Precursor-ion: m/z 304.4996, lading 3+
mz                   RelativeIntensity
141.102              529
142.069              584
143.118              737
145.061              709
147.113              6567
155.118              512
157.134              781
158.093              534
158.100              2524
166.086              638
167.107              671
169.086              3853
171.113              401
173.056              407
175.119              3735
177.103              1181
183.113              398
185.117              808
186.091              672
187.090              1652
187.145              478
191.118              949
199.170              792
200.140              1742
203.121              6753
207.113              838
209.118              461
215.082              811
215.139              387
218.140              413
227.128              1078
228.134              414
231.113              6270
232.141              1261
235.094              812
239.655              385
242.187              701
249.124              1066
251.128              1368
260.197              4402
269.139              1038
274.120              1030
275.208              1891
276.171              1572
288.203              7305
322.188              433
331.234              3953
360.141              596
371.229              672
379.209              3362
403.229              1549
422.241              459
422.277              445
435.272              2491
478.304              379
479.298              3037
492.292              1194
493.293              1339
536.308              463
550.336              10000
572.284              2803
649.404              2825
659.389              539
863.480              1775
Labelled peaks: y1+ (147.113), y2+ (275.208), y3+ (422.277), y4+ (479.298), y5+ (550.336), y6+ (649.404), a2+ (235.094), VAG internal (228.134)
Match: MMVAGFKK [99%]
Modified residues: none
Formula: C41H70N10O9S2
Calculated mass: 910.4769 Da
Bond coverage: 6 of 7
From protein: Heterogeneous nuclear ribonucleoprotein U (Hnrnpu, Q8VEK3)
Protein positions: 513-520
Order not fixed by the main ion series: none

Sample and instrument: Species: Mus musculus. Experimental condition: material: RNA pull-down eluate from differentiated neuronal cell lysate; extract: desthiobiotinylated RNA affinity purification. Enzyme: trypsin. Instrument of acquisition: Q Exactive HF. These are deconvoluted peaks, so an ion of higher charge, the precursor included, can appear at its 1+ m/z.